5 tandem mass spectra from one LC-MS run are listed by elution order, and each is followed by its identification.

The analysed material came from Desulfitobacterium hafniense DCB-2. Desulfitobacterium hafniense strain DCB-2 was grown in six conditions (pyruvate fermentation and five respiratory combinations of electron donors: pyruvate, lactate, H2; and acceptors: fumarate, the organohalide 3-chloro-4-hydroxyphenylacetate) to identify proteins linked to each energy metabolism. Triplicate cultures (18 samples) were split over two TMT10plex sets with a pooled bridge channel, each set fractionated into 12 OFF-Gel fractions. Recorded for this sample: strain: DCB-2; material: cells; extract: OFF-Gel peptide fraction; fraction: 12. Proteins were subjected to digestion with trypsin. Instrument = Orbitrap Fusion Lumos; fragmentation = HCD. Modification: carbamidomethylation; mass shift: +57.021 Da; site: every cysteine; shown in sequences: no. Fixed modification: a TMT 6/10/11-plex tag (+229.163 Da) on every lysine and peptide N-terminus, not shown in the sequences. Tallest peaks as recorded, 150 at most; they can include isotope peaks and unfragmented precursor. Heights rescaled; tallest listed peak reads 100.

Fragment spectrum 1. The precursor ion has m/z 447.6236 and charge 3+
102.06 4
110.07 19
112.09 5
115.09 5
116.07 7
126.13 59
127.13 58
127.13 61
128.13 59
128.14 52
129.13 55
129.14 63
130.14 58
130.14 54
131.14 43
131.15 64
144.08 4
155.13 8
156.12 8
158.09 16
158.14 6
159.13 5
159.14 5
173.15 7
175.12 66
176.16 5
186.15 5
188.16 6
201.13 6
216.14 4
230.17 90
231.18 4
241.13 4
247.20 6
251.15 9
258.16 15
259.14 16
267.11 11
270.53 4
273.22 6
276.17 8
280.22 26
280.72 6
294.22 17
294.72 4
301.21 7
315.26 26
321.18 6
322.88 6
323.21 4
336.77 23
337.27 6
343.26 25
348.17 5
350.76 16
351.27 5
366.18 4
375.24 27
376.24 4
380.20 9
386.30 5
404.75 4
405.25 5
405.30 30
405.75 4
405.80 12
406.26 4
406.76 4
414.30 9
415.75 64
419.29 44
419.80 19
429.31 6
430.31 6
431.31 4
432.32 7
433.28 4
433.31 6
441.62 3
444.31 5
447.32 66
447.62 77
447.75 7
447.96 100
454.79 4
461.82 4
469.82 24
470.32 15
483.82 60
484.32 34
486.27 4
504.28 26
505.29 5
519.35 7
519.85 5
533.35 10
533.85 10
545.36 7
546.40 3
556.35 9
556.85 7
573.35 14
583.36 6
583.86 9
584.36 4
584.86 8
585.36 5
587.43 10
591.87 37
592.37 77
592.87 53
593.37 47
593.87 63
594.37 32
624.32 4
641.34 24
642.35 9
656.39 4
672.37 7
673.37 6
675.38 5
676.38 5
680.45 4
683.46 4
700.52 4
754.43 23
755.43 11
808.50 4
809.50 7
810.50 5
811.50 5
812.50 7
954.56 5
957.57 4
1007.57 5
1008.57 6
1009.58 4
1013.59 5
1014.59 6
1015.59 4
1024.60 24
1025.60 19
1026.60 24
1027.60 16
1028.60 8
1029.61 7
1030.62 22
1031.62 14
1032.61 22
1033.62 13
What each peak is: y1 175.12, y2 276.17, y3 375.24, y4 504.28, y5 641.34, y5++ 321.18, y6 754.43, b1 587.43, b1++ 294.22, b2 700.52, b2++ 350.76, b3++ 419.29, b4++ 483.82, b5++ 533.35, y1-NH3 158.09, y2-H2O 258.16, y2-NH3 259.14, y4-H2O 486.27, y5-NH3 624.32, precursor-H2O+++ 441.62, precursor+++ 447.62, internal-HEV-H2O 348.17, internal-HEV 366.18, internal-LHE 380.20, imm(E) 102.06, imm(H) 110.07, imm(R-NH3) 112.09, cleaved tag 230.17, tag reporter 126.13, tag reporter 127.13, tag reporter 127.13, tag reporter 128.13, tag reporter 128.14, tag reporter 129.13, tag reporter 129.14, tag reporter 130.14, tag reporter 130.14, tag reporter 131.14, tag reporter 131.15, cleaved tag 13C 231.18, b1++ 13C 294.72, b2++ 13C 351.27, y3 13C 376.24, b3++ 13C 419.80, precursor+++ 13C 447.96, b4++ 13C 484.32, y4 13C 505.29, b5++ 13C 533.85, y5 13C 642.35, y6 13C 755.43
ID: KLHEVTR
Conf.: 0.99
Modified residues: only the fixed ones; Protein's organism: Desulfitobacterium hafniense; Neutral mass: 1339.849 Da

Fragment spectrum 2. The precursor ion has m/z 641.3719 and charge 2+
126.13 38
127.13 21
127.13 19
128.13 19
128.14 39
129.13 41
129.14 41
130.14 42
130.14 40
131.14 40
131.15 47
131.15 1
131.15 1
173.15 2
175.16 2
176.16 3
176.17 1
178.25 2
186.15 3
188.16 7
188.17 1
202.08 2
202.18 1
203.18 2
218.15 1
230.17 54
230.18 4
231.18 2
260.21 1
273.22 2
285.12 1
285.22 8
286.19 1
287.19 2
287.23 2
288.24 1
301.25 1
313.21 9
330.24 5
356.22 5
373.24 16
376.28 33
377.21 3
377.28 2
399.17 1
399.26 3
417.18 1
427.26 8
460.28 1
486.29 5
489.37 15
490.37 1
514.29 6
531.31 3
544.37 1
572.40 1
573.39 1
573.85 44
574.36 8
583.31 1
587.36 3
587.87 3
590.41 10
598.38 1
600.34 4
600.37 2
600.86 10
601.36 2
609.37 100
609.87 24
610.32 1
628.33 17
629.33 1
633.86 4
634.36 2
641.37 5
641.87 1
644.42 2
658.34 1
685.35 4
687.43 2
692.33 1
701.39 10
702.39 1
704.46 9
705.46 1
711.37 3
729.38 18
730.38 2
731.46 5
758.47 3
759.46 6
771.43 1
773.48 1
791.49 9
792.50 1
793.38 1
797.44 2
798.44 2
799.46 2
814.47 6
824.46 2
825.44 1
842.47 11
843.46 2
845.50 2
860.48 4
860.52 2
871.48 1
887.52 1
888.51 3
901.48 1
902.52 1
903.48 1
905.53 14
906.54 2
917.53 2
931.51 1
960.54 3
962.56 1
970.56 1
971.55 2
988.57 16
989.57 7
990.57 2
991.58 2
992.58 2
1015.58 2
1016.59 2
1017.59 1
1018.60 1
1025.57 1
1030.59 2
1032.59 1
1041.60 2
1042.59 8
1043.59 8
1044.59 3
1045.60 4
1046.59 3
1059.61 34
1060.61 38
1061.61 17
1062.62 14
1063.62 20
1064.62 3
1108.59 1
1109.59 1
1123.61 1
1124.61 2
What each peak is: y1 376.28, y2 489.37, y3 590.41, y4 704.46, y5 791.49, y6 905.53, b1 377.21, b4 692.33, b5 793.38, y3-H2O 572.40, y3-NH3 573.39, y4-NH3 687.43, y5-H2O 773.48, y6-H2O 887.52, y6-NH3 888.51, b2-CH4SO 427.26, b3-CH4SO 514.29, b4-CH4SO 628.33, b5-CH4SO 729.38, b6-CH4SO 842.47, precursor-CH4SO++ 609.37, precursor++ 641.37, cleaved tag 230.17, tag reporter 126.13, tag reporter 127.13, tag reporter 127.13, tag reporter 128.13, tag reporter 128.14, tag reporter 129.13, tag reporter 129.14, tag reporter 130.14, tag reporter 130.14, tag reporter 131.14, tag reporter 131.15, tag reporter 131.15, tag reporter 131.15, cleaved tag 13C 231.18, y1 13C 377.28, y2 13C 490.37, precursor-CH4SO++ 13C 609.87, b4-CH4SO 13C 629.33, precursor++ 13C 641.87, y4 13C 705.46, b5-CH4SO 13C 730.38, y5 13C 792.50, b6-CH4SO 13C 843.46, y6 13C 906.54
ID: M[Oxidation]NSNTIK
Conf.: 0.90
Modified residues: oxidation on M1; Protein's organism: Desulfitobacterium hafniense; Neutral mass: 1280.729 Da

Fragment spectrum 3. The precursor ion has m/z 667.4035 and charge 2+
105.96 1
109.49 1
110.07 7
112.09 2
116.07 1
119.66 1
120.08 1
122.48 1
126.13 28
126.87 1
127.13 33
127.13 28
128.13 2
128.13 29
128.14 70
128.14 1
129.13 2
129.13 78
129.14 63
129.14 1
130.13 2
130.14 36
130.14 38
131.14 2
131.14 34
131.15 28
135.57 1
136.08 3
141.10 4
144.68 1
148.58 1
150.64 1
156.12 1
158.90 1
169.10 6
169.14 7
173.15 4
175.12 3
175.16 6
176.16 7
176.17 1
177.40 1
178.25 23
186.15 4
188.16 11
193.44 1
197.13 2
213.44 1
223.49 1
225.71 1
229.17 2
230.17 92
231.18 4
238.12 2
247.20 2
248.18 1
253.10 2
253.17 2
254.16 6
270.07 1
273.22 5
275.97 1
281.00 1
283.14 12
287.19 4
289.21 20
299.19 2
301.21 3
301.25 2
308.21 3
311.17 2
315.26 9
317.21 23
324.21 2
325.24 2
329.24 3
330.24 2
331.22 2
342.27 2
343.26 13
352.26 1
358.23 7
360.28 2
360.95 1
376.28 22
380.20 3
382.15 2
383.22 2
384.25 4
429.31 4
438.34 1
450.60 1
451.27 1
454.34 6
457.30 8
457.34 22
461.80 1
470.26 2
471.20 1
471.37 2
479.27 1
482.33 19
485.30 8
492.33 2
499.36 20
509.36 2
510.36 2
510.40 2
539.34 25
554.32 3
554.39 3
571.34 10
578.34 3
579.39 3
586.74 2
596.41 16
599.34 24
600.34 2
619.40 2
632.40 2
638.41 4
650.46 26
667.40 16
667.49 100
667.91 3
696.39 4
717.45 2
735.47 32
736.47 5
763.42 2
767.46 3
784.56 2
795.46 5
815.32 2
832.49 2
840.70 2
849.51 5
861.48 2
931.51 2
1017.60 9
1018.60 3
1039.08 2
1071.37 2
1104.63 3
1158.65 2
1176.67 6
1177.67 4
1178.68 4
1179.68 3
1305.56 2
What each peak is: y1 376.28, y2 539.34, y3 638.41, y4 735.47, y5 849.51, y7 1017.60, b1 317.21, b3 485.30, b4 599.34, b5 696.39, b6 795.46, y4-H2O 717.45, y5-NH3 832.49, a1 289.21, a3 457.30, a4 571.34, a6 767.46, precursor++ 667.40, internal-PAN 283.14, internal-NPV 311.17, internal-PANP 380.20, internal-PANPV 479.27, imm(Y) 136.08, cleaved tag 230.17, tag reporter 126.13, tag reporter 127.13, tag reporter 127.13, tag reporter 128.13, tag reporter 128.13, tag reporter 128.14, tag reporter 128.14, tag reporter 129.13, tag reporter 129.13, tag reporter 129.14, tag reporter 129.14, tag reporter 130.13, tag reporter 130.14, tag reporter 130.14, tag reporter 131.14, tag reporter 131.14, tag reporter 131.15, cleaved tag 13C 231.18, b4 13C 600.34, precursor++ 13C 667.91, y4 13C 736.47, y7 13C 1018.60
ID: SPANPVYK
Conf.: 0.99
Modified residues: only the fixed ones; Protein's organism: Desulfitobacterium hafniense; Neutral mass: 1332.792 Da

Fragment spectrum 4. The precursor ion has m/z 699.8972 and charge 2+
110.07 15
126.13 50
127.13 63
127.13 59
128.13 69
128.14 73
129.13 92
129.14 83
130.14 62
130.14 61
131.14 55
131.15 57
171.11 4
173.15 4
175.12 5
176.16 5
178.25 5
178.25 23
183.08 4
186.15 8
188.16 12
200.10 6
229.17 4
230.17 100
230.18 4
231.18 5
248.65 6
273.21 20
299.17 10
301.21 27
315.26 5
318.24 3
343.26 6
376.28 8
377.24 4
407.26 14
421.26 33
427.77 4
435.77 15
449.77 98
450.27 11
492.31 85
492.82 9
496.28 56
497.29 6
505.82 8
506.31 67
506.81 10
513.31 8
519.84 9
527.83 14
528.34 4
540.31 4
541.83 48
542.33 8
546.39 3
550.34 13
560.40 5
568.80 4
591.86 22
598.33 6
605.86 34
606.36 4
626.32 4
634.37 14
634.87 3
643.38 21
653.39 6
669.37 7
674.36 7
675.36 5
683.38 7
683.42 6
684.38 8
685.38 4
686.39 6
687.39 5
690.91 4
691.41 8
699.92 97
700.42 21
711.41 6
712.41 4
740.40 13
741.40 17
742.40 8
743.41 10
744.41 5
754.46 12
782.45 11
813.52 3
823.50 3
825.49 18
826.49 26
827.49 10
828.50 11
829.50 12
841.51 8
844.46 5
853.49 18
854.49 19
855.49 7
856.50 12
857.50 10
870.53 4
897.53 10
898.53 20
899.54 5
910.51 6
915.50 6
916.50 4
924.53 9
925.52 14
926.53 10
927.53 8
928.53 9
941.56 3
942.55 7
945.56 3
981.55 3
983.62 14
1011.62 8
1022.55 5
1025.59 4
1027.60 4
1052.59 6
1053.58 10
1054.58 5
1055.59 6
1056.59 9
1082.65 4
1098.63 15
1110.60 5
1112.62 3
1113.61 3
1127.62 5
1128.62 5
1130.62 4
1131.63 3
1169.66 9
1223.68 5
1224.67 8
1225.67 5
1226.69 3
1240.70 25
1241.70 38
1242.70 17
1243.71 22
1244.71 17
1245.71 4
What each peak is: y1 175.12, y8 1022.55, b1 377.24, b2 540.31, b3 653.39, b5 823.50, b8 1224.67, imm(H) 110.07, cleaved tag 230.17, tag reporter 126.13, tag reporter 127.13, tag reporter 127.13, tag reporter 128.13, tag reporter 128.14, tag reporter 129.13, tag reporter 129.14, tag reporter 130.14, tag reporter 130.14, tag reporter 131.14, tag reporter 131.15, cleaved tag 13C 231.18, b8 13C 1225.67, b8 13C2 1226.69
ID: FYLLGTHYR
Conf.: 0.90
Modified residues: only the fixed ones; Protein's organism: Desulfitobacterium hafniense; Neutral mass: 1397.780 Da

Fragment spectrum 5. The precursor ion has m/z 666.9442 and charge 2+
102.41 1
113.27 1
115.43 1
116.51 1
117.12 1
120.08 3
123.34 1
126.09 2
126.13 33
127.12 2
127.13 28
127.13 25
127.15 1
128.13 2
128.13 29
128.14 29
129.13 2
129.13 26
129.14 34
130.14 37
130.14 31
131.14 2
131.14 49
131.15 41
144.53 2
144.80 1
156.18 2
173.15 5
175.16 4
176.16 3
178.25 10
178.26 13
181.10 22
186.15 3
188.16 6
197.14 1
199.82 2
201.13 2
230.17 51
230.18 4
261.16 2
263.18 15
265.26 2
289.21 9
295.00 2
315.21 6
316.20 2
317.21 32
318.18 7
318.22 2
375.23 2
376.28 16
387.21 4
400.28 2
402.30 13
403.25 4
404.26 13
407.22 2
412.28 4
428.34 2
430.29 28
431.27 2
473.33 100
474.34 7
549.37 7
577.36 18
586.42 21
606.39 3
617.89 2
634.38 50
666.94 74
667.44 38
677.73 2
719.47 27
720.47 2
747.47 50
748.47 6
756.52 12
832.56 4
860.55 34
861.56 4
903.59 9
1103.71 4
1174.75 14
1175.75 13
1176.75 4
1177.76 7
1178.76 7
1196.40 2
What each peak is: y1 376.28, y2 473.33, y3 586.42, y5 756.52, y6 903.59, b1 317.21, b2 430.29, b3 577.36, b4 634.38, b5 747.47, b6 860.55, b2-H2O 412.28, a1 289.21, a2 402.30, a3 549.37, a4 606.39, a5 719.47, a6 832.56, precursor++ 666.94, internal-LF 261.16, internal-LFG 318.18, internal-LFGI 431.27, imm(F) 120.08, cleaved tag 230.17, tag reporter 126.13, tag reporter 127.12, tag reporter 127.13, tag reporter 127.13, tag reporter 128.13, tag reporter 128.13, tag reporter 128.14, tag reporter 129.13, tag reporter 129.13, tag reporter 129.14, tag reporter 130.14, tag reporter 130.14, tag reporter 131.14, tag reporter 131.14, tag reporter 131.15, y2 13C 474.34, precursor++ 13C 667.44, a5 13C 720.47, b5 13C 748.47, b6 13C 861.56
ID: SLFGILPK
Conf.: 0.99
Modified residues: only the fixed ones; Protein's organism: Desulfitobacterium hafniense; Neutral mass: 1331.874 Da